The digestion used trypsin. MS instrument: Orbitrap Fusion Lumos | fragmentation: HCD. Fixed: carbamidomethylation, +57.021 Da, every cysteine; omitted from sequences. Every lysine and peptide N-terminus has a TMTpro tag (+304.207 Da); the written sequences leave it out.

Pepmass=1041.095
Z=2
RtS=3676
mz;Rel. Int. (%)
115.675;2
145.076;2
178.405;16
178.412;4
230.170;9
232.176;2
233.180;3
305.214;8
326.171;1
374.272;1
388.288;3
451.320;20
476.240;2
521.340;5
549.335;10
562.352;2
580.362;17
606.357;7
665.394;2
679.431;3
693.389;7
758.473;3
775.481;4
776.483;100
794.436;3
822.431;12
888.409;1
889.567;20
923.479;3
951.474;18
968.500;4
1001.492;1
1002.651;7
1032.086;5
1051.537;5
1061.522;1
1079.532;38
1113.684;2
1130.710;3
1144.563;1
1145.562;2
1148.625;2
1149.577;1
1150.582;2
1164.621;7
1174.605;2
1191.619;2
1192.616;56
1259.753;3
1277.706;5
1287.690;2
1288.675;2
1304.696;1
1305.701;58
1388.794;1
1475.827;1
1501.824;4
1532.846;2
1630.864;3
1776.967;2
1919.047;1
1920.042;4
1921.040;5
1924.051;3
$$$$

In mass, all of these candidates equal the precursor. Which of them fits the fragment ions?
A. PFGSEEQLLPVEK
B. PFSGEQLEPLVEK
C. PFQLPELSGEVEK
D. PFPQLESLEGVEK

The answer is A, PFGSEEQLLPVEK. Matched ions (b and y): 21 for A, 13 for B, 7 for C and 7 for D.

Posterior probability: 99%
Labelled peaks:
cleaved tag: 305.214
int. PVE: 326.171
a1: 374.272
y1: 451.320
a2: 521.340
b2: 549.335
y2-18: 562.352
y2: 580.362
b3: 606.357
a4: 665.394
y3: 679.431
b4: 693.389
y4-18: 758.473
y4: 776.483
a5: 794.436
b5: 822.431
y5: 889.567
a6: 923.479
b6: 951.474
y6: 1002.651
p-18^2+: 1032.086
a7: 1051.537
b7-18: 1061.522
b7: 1079.532
y7-17: 1113.684
y7: 1130.710
a8: 1164.621
b8-18: 1174.605
b8: 1192.616
y8: 1259.753
a9: 1277.706
b9-18: 1287.690
b9-17: 1288.675
b9: 1305.701
y9: 1388.794
y10: 1475.827
b11: 1501.824
y11: 1532.846
b12: 1630.864